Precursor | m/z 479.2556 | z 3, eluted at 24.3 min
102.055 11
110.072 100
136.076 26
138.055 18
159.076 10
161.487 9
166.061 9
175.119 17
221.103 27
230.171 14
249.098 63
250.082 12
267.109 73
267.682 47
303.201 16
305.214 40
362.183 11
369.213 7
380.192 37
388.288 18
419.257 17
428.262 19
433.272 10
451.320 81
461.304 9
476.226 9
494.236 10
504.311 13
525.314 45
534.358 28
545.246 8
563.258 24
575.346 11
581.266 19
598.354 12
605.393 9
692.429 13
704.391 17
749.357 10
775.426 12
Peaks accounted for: y(1) = 451.320, y(2) = 598.354, b(2) = 267.109, b(3) = 380.192, b(4) = 494.236, b(5) = 581.266, y(2)-CH4SO = 534.358, y(3)-CH4SO = 605.393, y(4)-CH4SO = 692.429, b(2)-H2O = 249.098, b(3)-H2O = 362.183, b(4)-H2O = 476.226, b(5)-H2O = 563.258, b(7)-H2O = 749.357, a(1) = 102.055, SA internal = 159.076, immonium H = 110.072, whole tag = 305.214
Match: EHINSVSAM[Oxidation]K[TMTpro] (prob. 99%)
Mods: oxidation on M9 and a TMTpro tag on K10; Calculated monoisotopic mass: 1434.7462 Da; Precursor mass error: -0.8 ppm; Explained intensity: 60%; Bond coverage: 6 of 9; Protein's organism: Homo sapiens; Observed mass: 1434.745 Da

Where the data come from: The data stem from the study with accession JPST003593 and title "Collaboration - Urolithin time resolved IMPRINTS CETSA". Derived from Homo sapiens. Sample conditions: strain: HEK293; material: cells; fraction: 2. The enzyme used for digestion was trypsin. Instrument used: Q Exactive. Fragmentation used: HCD.